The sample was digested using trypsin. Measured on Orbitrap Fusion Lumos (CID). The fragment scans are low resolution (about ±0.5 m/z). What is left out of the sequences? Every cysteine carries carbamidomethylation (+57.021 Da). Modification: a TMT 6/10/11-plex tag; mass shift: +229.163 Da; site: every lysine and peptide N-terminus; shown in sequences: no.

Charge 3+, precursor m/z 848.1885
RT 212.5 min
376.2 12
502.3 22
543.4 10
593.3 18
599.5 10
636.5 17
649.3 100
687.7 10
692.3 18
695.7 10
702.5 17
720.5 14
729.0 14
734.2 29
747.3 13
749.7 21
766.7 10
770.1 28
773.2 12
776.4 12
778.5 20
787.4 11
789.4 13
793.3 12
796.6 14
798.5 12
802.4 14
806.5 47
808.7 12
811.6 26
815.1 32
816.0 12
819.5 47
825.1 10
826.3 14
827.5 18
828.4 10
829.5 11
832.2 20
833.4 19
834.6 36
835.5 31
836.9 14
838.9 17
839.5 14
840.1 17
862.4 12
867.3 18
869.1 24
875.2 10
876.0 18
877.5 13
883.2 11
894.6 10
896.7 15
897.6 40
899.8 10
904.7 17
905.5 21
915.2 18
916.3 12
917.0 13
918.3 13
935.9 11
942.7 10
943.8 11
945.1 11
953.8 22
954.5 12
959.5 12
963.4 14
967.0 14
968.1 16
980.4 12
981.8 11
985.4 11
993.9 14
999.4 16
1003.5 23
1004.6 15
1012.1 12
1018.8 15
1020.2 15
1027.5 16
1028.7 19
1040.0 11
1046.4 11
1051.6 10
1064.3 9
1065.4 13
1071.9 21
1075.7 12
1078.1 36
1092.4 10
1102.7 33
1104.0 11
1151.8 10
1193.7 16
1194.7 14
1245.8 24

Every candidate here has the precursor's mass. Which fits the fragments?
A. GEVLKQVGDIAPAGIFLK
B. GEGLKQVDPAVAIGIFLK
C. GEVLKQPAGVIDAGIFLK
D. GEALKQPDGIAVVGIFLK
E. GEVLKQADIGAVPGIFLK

The answer is D.

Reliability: very high, 99%
Peak annotations: 376.2 -> y1 | 636.5 -> y3 | 649.3 -> b8^2+ | 749.7 -> y4 | 770.1 -> b11^2+ | 806.5 -> y5 | 819.5 -> b12^2+ | 869.1 -> b13^2+ | 897.6 -> b14^2+ | 905.5 -> y6 | 1028.7 -> y15^2+ | 1064.3 -> y16^2+ | 1075.7 -> y8 | 1245.8 -> y10